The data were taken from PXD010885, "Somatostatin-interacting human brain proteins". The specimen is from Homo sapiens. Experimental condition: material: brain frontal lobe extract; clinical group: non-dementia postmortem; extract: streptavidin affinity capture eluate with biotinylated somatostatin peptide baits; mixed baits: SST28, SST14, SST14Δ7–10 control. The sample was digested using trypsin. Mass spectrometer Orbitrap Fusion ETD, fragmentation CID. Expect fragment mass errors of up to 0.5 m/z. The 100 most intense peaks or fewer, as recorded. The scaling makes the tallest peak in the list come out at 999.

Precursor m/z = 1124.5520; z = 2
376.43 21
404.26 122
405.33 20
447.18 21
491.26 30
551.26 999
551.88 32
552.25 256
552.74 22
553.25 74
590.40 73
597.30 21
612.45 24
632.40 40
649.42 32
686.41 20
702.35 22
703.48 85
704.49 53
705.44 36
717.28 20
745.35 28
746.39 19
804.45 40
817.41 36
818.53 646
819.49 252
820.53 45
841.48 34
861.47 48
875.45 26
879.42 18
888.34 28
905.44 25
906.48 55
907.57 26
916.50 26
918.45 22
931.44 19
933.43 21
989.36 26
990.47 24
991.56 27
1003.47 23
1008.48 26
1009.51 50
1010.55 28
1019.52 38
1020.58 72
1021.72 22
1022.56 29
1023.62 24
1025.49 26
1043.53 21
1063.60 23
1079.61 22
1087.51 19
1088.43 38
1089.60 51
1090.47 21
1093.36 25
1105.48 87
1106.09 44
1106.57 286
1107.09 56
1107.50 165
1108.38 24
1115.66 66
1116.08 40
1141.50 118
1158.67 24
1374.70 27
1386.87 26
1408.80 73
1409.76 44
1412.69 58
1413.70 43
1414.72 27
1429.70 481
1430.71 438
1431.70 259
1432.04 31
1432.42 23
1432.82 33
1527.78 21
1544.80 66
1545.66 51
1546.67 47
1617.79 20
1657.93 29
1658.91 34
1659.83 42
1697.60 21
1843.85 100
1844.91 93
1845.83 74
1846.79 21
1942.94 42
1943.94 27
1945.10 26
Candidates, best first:
  (+304.21)-VWLDPNETN(+0.98)EIANANSR: 0.70
  (+304.21)-VWLDPNETNEIAN(+0.98)ANSR: 0.20
Protein: Large ribosomal subunit protein eL19 (RPL19, P84098); Protein's organism: Homo sapiens; Neutral mass: 2247.089 Da
Peak labels, assuming the first: 404.26 (b1); 405.33 (b1 M+1); 447.18 (y4); 590.40 (b2); 632.40 (y6); 703.48 (b3); 745.35 (y7); 818.53 (b4); 819.49 (b4 M+1); 1115.66 (parent-H2O²⁺); 1141.50 (b7-NH3); 1158.67 (b7); 1374.70 (b9); 1412.69 (y13-H2O); 1430.71 (y13); 1431.70 (y13 M+1); 1527.78 (y14-H2O); 1658.91 (y15); 1844.91 (y16); 1845.83 (y16 M+1)